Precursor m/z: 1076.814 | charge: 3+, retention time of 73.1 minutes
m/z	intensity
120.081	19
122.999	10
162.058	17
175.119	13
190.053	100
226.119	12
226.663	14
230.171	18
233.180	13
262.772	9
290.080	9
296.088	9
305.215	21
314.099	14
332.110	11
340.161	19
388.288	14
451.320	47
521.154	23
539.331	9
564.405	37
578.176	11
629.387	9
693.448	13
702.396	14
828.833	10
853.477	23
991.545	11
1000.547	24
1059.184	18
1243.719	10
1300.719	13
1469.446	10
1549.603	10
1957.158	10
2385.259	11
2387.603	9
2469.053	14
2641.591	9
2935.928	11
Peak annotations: y1 +K[+304.2071] at 451.320; y2 +L at 564.405; y3 +E at 693.448; y5 +GC at 853.477; y6 +F at 1000.547; y14++ at 991.545; b1 +[+42.0106]-M[+15.9949] at 190.053; b4 +EDS at 521.154; b13-CH4SO at 1549.603; a1 at 162.058; int(PQ) at 226.119; int(GCE) at 290.080; int(EDS-H2O) at 314.099; int(EDS) at 332.110; int(PQN) at 340.161; imm. F at 120.081; cleaved tag at 305.215
Proposed peptide: [+42.0106]-M[+15.9949]EDSMDM[+15.9949]DMSPLRPQNYLFGCELK[+304.2071]
Chance of being right: 30%
Could also be: [+42.0106]-M[+15.9949]EDSMDMDM[+15.9949]SPLRPQNYLFGCELK[+304.2071] 30%; [+42.0106]-M[+15.9949]EDSM[+15.9949]DMDMSPLRPQNYLFGCELK[+304.2071] 25%
The fragments leave the site open.
From protein: Nucleophosmin (NPM1, P06748); Protein positions: 1-24

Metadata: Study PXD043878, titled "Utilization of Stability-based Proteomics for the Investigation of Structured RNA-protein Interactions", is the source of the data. The sample is from Homo sapiens. Experimental condition: strain: LNCaP; material: nuclear lysate. Proteolytic enzyme: trypsin. Recorded with HCD fragmentation (instrument: Orbitrap Exploris 480).